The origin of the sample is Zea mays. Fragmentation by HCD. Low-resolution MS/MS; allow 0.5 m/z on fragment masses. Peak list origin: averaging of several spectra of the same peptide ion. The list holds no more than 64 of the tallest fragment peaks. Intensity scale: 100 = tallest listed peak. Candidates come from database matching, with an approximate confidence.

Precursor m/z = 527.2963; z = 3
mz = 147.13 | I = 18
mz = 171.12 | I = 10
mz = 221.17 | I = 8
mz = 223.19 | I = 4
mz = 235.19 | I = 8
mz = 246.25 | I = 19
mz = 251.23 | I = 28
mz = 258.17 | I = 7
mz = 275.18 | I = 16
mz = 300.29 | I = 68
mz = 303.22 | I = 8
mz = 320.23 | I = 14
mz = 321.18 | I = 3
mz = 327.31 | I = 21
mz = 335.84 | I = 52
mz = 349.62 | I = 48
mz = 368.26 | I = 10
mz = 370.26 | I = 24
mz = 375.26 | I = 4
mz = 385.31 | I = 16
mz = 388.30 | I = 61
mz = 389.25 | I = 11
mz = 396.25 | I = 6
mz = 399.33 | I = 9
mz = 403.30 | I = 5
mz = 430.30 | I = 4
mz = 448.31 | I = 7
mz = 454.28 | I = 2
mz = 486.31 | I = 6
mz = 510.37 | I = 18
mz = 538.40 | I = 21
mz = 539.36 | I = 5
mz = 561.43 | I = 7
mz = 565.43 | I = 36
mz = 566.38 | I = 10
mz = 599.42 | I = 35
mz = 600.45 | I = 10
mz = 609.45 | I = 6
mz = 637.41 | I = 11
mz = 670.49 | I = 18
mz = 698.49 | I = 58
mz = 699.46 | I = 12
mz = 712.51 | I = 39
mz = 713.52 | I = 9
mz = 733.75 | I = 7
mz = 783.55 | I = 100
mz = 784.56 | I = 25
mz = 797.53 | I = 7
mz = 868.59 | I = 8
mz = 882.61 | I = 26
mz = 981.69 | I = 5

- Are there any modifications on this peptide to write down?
  No, there is none to report.

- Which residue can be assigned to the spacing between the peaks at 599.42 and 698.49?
  The peaks are 99.07 apart, matching valine (V) with residue mass 99.07.

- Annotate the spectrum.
  147.13 = y1 | 246.25 = y2 | 565.43 = y5 | 712.51 = y6 | 783.55 = y7 | 882.61 = y8 | 981.69 = y9 | 251.23 = b2 | 388.30 = b3 | 599.42 = b5 | 300.29 = b5^2 | 698.49 = b6 | 349.62 = b6^2 | 797.53 = b7 | 399.33 = b7^2 | 868.59 = b8 | 327.31 = y3-18 | 385.31 = y4-17 | 370.26 = b3-18 | 609.45 = b11-18^2 | 223.19 = a2 | 670.49 = a6 | 389.25 = b3+i | 566.38 = y5+i | 600.45 = b5+i | 699.46 = b6+i | 713.52 = y6+i | 784.56 = y7+i

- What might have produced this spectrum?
  LHHPNVVAFYGVVK (99%)

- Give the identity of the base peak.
  m/z 783.55, ion y7, the last 7 residues (AFYGVVK), charge 1+.

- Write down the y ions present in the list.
  y1, y2, y5, y6, y7, y8 and y9.

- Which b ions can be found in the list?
  b2, b3, b5, b6, b7 and b8.